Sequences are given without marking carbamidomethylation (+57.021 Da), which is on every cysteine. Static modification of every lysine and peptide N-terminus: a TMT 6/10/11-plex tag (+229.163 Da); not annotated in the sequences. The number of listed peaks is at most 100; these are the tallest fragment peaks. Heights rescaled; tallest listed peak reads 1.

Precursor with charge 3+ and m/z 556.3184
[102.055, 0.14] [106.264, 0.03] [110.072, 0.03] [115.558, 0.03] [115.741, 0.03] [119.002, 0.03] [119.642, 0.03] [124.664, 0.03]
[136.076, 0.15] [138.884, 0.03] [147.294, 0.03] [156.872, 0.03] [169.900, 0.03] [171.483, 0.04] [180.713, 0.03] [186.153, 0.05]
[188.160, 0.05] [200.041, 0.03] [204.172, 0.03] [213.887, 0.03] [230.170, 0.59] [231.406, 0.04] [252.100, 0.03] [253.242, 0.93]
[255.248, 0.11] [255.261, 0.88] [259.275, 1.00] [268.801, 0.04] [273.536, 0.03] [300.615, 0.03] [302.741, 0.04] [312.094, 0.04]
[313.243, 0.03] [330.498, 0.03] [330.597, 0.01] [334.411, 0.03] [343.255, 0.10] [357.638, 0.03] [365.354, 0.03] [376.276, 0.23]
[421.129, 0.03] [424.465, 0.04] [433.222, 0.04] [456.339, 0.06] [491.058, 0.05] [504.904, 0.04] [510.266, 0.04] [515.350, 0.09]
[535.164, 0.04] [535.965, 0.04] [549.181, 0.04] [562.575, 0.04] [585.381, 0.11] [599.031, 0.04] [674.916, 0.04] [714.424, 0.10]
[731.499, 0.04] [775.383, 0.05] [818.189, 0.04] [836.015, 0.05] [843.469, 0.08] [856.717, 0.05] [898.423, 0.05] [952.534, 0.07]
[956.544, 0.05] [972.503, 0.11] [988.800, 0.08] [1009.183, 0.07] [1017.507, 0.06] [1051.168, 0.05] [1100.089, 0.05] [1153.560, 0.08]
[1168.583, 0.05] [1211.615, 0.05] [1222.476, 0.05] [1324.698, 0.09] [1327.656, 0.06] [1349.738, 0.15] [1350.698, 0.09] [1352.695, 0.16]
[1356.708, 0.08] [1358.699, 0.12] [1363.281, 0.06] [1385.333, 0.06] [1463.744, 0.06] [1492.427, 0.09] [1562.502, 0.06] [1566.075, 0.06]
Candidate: ILEEEEYRK
Conf.: fairly high, 90%
Modifications: only the fixed ones; Chemical formula: C69[13C]8H125N15[15N]2O23; Theoretical neutral mass: 1665.9343 Da; Error: -0.6 ppm; Share of listed intensity explained: 23%; Bond coverage: 7 of 8; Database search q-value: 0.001; Protein: Protein FAM161A (MGAL_10B076631, A0A8B6CW84); Location: 430-438; Order not shown by the fragments: Y7-R8
Annotation: 230.170 -> cleaved tag, 376.276 -> y_1, 136.076 -> immonium Y, 102.055 -> immonium E, 972.503 -> b_6, 585.381 -> b_3, 714.424 -> b_4, 343.255 -> b_1, 1324.698 -> y_8, 515.350 -> y_2-NH3, 843.469 -> b_5, 456.339 -> b_2, 1211.615 -> y_7

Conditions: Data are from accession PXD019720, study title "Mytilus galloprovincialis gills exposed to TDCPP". The specimen is from Mytilus galloprovincialis. The sample: run type: fraction series; material: gills; mixed conditions: control, solvent control (acetone) and TDCPP 10 µg/L at 7 and 28 days; extract: high pH reversed-phase peptide fraction; fraction: fraction 3. The peptides result from digestion with trypsin. Instrument | LTQ Orbitrap Elite.